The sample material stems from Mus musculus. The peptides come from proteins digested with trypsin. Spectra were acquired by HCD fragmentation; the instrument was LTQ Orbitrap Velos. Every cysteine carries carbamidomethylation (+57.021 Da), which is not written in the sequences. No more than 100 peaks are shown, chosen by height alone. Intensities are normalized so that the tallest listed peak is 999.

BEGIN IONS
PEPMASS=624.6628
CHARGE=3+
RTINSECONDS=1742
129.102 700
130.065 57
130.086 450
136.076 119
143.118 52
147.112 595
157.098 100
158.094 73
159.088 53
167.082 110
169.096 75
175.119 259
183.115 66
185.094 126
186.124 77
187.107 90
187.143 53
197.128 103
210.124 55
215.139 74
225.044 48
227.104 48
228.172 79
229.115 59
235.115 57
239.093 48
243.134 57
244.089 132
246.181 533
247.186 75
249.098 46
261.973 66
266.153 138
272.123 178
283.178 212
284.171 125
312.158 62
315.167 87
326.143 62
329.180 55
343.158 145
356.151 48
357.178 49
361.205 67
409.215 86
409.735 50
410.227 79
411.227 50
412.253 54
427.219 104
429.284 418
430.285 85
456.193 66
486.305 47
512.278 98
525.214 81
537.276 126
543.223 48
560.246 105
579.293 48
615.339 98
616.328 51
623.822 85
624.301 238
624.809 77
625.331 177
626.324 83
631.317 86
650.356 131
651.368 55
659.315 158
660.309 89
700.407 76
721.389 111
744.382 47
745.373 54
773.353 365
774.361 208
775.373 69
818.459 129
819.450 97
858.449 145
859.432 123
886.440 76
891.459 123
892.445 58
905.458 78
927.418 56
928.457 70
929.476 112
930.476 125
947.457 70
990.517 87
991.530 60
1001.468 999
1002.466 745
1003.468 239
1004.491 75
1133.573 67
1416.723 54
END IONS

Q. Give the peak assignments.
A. 129.102 is a2, 147.112 is y1, 130.086 is y1-NH3, 429.284 is y4, 272.123 is b3, 858.449 is y16^2, 343.158 is b4, 244.089 is GDA internal, 891.459 is y8, 721.389 is b8-H2O, 427.219 is PSVE(me) internal, 157.098 is b2, 615.339 is y6, 990.517 is y9, 315.167 is a4, 430.285 is y4 iso1, 215.139 is y4^2, 1133.573 is y10, 1416.723 is y13, 412.253 is y4-NH3, 744.382 is y7

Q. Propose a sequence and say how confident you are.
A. VGDAIPSVE(me)VFEGEPGKK
Assignment confidence: 0.90
Not ruled out: nothing close